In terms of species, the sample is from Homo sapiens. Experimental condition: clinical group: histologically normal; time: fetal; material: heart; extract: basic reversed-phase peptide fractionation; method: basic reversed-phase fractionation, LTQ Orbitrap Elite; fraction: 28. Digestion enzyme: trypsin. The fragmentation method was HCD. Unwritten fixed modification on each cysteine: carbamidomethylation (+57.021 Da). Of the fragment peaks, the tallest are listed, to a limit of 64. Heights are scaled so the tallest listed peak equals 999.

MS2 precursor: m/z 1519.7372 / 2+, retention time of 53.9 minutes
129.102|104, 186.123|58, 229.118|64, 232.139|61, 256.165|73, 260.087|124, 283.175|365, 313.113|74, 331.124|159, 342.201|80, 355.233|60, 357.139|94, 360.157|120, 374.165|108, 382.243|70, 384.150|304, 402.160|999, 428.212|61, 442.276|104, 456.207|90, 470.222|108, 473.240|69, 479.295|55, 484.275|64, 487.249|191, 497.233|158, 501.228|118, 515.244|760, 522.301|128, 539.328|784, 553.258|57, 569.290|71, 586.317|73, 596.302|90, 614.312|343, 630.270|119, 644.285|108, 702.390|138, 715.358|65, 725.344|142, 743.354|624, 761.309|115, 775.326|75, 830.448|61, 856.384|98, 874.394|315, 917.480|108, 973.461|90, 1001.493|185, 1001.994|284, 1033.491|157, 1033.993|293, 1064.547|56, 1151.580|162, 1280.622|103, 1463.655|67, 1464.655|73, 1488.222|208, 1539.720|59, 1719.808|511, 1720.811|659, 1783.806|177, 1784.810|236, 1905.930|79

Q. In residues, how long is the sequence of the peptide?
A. It contains 28 residues.

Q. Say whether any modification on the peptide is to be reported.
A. Yes. To report: oxidation on M15.

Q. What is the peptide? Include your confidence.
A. {"SGDAAIVEMVPGKPM[+15.9949]CVESFSQYPPLGR": 0.99}

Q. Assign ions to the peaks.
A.
| m/z | ion |
|---|---|
| 186.123 | GK internal |
| 229.118 | VE internal |
| 232.139 | y2 |
| 256.165 | AAI internal |
| 260.087 | b3 |
| 283.175 | PGK internal |
| 313.113 | b4-H2O |
| 331.124 | b4 |
| 342.201 | IVE internal |
| 355.233 | AAIV internal |
| 360.157 | VEM internal |
| 374.165 | a5 |
| 382.243 | VPGK internal |
| 384.150 | b5-H2O |
| 402.160 | b5 |
| 442.276 | y4 |
| 473.240 | IVEM internal |
| 487.249 | a6 |
| 497.233 | b6-H2O |
| 515.244 | b6 |
| 522.301 | y5-NH3 |
| 539.328 | y5 |
| 586.317 | a7 |
| 596.302 | b7-H2O |
| 614.312 | b7 |
| 702.390 | y6 |
| 715.358 | a8 |
| 725.344 | b8-H2O |
| 743.354 | b8 |
| 830.448 | y7 |
| 856.384 | b9-H2O |
| 874.394 | b9 |
| 917.480 | y8 |
| 973.461 | b10 |
| 1001.493 | y18-CH4SO++ |
| 1001.994 | y18-CH4SO++ isotope |
| 1033.491 | y18++ |
| 1033.993 | y18++ isotope |
| 1064.547 | y9 |
| 1151.580 | y10 |
| 1280.622 | y11 |
| 1539.720 | y13 |
| 1719.808 | y15-CH4SO |
| 1720.811 | y15-CH4SO isotope |
| 1783.806 | y15 |
| 1784.810 | y15 isotope |